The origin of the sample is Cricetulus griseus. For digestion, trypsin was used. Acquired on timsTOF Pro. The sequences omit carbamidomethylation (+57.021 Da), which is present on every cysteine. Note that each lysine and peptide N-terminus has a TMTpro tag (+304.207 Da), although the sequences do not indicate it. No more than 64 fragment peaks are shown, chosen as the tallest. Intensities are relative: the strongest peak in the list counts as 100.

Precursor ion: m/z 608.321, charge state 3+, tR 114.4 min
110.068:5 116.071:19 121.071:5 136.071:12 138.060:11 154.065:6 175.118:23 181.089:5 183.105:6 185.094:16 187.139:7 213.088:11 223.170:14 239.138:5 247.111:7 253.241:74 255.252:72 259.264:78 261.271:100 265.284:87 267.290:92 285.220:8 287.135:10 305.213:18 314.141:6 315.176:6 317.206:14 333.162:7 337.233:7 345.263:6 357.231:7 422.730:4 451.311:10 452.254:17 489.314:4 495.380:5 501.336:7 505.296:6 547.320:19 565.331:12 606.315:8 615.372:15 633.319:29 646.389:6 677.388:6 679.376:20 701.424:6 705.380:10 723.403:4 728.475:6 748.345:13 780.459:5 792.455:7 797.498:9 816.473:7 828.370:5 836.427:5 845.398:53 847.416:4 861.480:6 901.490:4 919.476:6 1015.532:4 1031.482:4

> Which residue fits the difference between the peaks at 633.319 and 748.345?
Delta = 115.026; match: aspartate (D) (residue mass 115.027).

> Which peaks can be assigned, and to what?
y1 +R 175.118
y5 633.319
y6 +D 748.345
y7 +P 845.398
b1 +M[Oxidation] 452.254
b2 +I 565.331
b3 +N 679.376
b4 +L 792.455
y2-NH3 287.135
y7-NH3 828.370
b2-CH4SO 501.336
b2-H2O 547.320
b5-H2O 861.480
whole tag 305.213

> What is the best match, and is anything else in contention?
- M[Oxidation]INLSVPDTIDER (prob. 99%)

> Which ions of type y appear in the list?
y1, y5, y6 and y7.

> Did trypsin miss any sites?
Missed cleavages: none.

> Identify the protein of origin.
Plastin-3 (PLS3, O88818), residues 169 to 181 (other genes whose proteins hold it: 2).